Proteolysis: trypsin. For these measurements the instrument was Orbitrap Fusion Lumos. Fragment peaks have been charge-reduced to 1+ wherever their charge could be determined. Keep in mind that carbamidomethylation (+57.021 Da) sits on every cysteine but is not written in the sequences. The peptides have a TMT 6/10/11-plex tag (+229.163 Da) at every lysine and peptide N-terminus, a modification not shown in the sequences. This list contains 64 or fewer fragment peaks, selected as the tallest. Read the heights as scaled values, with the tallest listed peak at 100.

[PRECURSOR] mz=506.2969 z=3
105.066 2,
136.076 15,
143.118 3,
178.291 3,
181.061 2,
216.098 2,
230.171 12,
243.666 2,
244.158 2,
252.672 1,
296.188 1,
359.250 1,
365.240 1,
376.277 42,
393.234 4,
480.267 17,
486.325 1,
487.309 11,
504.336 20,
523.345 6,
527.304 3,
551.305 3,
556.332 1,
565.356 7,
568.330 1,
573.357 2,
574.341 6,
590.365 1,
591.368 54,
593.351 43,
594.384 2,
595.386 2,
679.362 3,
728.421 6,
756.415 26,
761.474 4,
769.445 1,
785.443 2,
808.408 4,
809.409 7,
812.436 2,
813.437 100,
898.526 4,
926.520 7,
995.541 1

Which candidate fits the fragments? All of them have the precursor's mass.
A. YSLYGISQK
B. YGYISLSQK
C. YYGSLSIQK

Which one? A, YSLYGISQK.

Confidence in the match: 0.99
Identified fragments: {"immonium Y": 136.076, "int. SQ": 216.098, "whole tag": 230.171, "y2-NH3^2+": 244.158, "y2^2+": 252.672, "y3^2+": 296.188, "y1-NH3": 359.250, "a1": 365.240, "y1": 376.277, "b1": 393.234, "b2": 480.267, "y2-H2O": 486.325, "y2-NH3": 487.309, "y2": 504.336, "a3": 565.356, "y3-H2O": 573.357, "y3-NH3": 574.341, "y3": 591.368, "b3": 593.351, "a4": 728.421, "b4": 756.415, "y5": 761.474, "a5": 785.443, "b5": 813.437, "a6": 898.526, "b6": 926.520, "b7-H2O": 995.541}